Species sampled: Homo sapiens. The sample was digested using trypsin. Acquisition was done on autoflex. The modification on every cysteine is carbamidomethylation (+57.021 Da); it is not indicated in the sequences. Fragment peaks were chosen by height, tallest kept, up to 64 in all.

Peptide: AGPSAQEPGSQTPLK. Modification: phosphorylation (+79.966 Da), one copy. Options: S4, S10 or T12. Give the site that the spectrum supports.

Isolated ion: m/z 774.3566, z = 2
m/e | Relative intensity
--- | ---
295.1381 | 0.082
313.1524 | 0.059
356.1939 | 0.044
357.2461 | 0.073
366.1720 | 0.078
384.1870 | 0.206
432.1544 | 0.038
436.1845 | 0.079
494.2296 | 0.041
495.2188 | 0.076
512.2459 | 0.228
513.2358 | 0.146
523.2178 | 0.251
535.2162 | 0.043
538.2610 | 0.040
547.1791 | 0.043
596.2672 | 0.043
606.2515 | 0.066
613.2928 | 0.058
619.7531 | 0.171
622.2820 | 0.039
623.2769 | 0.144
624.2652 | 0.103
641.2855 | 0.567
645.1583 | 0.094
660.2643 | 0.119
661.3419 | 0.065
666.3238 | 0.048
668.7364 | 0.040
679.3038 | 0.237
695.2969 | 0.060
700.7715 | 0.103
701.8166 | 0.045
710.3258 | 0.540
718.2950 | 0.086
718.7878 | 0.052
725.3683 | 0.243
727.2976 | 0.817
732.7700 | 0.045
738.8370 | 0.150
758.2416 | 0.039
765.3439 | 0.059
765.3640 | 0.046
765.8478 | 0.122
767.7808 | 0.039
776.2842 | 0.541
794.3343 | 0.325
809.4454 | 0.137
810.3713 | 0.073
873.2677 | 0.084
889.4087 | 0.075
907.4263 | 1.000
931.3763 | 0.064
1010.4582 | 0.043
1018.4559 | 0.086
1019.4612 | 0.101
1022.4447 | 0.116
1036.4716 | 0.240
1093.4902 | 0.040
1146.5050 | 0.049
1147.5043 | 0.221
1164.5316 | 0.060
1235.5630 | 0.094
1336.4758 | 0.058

Evidence: y4 at 538.2610, y5 at 666.3238 and b11 at 1010.4582. Fits T12. Does not fit S10. T12 accounts for b7 at 641.2855, y8 at 907.4263 and y9 at 1036.4716, which S4 cannot do. Site assignment: T12 (AGPSAQEPGSQT(ph)PLK).

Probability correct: 99%
Assigned peaks: 295.1381 b4-H2O, 313.1524 b4, 356.1939 a5, 357.2461 y3, 366.1720 b5-H2O, 384.1870 b5, 494.2296 b6-H2O, 495.2188 b6-NH3, 512.2459 b6, 538.2610 y4, 613.2928 a7, 623.2769 b7-H2O, 624.2652 b7-NH3, 641.2855 b7, 661.3419 y13-H3PO4^2, 666.3238 y5, 701.8166 y13-NH3^2, 710.3258 y13^2, 725.3683 parent-H3PO4^2, 738.8370 y14^2, 765.3439 parent-H2O^2, 765.8478 parent-NH3^2, 809.4454 y8-H3PO4, 810.3713 y7, 889.4087 y8-H2O, 907.4263 y8, 1010.4582 b11, 1018.4559 y9-H2O, 1019.4612 y9-NH3, 1036.4716 y9, 1093.4902 b12-H3PO4, 1146.5050 y10-H2O, 1147.5043 y10-NH3, 1164.5316 y10, 1235.5630 y11